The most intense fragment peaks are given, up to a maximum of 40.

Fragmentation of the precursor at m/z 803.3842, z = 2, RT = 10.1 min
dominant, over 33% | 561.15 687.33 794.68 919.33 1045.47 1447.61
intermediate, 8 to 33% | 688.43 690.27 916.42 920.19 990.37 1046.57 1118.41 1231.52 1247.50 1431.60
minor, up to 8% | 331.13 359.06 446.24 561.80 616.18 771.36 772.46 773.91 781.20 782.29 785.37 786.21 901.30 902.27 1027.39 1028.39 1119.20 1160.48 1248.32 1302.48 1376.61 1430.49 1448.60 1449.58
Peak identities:
331.13,a(1)
359.06,b(1)
446.24,b(2)
561.15,b(3)
616.18,y(5)
687.33,y(6)
688.43,y(6) 13C
690.27,b(4)
785.37,y(7)-NH3
794.68,p-H2O++
901.30,b(6)-H2O
902.27,b(6)-NH3
916.42,y(8)
919.33,b(6)
920.19,b(6) 13C
990.37,b(7)
1027.39,y(9)-H2O
1045.47,y(9)
1046.57,y(9) 13C
1118.41,b(8)
1160.48,y(10)
1231.52,b(9)
1247.50,y(11)
1248.32,y(11) 13C
1302.48,b(10)
1431.60,b(11)
Assignment: [TMT6plex]-ESDENDAQIAER
Assignment confidence: 0.99
Alternatives: -
Precursor error: +3.6 ppm; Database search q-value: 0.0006

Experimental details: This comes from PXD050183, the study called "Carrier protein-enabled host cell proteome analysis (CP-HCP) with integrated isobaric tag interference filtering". The sample was obtained from Escherichia coli. Experimental condition: strain: DH5-alpha; material: cell lysate digest; medium: LB broth. Digested with trypsin. Setup: Orbitrap Fusion, CID. The fragment scans are low resolution (about ±0.5 m/z).